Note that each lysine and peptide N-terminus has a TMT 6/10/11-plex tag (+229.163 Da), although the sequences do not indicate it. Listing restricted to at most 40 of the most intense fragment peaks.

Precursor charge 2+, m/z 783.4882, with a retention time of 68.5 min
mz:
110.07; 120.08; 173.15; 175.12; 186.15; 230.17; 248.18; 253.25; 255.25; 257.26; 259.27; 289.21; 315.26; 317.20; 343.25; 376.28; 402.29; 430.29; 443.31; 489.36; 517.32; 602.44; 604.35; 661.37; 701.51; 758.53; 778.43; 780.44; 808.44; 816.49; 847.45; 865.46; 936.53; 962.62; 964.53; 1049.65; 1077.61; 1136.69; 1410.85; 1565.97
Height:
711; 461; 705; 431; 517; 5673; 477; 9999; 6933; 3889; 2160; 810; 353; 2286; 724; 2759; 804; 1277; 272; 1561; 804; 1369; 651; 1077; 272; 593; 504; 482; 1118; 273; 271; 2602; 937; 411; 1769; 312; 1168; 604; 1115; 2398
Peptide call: SISSGFGVLLK
Posterior probability: 0.99
Modifications: only the fixed ones | Molecular formula: C67[13C]8H126N14[15N]2O19 | Calculated mass: 1564.9594 Da | Precursor error: +1.5 ppm | Intensity explained: 53% | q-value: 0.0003 | Organism: Pisum sativum | Order not shown by the fragments: none
Ion assignments:
y1	376.28
y2	489.36
y3	602.44
y4	701.51
y5	758.53
y7	962.62
y8	1049.65
y9	1136.69
b1	317.20
b2	430.29
b3	517.32
b4	604.35
b5	661.37
b6	808.44
b7	865.46
b8	964.53
b9	1077.61
b7-18	847.45
a1	289.21
a2	402.29
a6	780.44
a8	936.53
parent	1565.97
F immonium	120.08
cleaved tag	230.17

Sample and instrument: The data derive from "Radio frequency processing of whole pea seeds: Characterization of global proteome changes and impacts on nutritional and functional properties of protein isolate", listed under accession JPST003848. Derived from Lathyrus oleraceus subsp. oleraceus. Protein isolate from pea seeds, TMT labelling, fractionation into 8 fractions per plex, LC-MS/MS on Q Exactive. The sample: material: seed protein isolate. The proteins had been digested by trypsin. MS instrument: Q Exactive.